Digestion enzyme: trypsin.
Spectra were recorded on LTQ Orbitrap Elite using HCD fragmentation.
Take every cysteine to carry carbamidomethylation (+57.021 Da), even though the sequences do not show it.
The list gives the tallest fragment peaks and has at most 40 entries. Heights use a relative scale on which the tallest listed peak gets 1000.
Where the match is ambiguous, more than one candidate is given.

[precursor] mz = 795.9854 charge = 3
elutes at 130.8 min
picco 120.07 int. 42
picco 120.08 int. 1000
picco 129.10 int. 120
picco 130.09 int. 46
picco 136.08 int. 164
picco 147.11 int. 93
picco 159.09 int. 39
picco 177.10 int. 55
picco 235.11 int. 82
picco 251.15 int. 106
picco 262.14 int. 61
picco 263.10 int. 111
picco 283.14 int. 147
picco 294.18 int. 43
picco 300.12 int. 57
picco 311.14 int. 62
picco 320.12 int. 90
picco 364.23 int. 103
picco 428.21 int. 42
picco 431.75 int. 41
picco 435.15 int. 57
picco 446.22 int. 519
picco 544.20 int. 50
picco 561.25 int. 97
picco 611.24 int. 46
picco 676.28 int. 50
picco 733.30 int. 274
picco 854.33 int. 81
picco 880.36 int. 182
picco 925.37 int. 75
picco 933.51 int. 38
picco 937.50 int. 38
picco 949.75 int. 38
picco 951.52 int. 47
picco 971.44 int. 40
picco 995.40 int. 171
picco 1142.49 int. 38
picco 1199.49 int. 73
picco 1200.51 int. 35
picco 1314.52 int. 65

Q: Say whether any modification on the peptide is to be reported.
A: Modifications to report: none.

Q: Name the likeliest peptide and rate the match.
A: YFAGGDAGDAFDGFDFGDDPSDK
How sure: very high, 99%

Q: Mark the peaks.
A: 120.08 F immonium | 129.10 y1-H2O | 130.09 y1-NH3 | 136.08 Y immonium | 147.11 y1 | 235.11 FD-CO internal | 262.14 y2 | 263.10 FD internal | 283.14 a2 | 300.12 DPS internal | 311.14 b2 | 320.12 FDG internal | 428.21 y4-H2O | 446.22 y4 | 561.25 y5 | 611.24 b6 | 676.28 y6 | 733.30 y7 | 854.33 b9 | 880.36 y8 | 925.37 b10 | 995.40 y9 | 1199.49 y11 | 1314.52 y12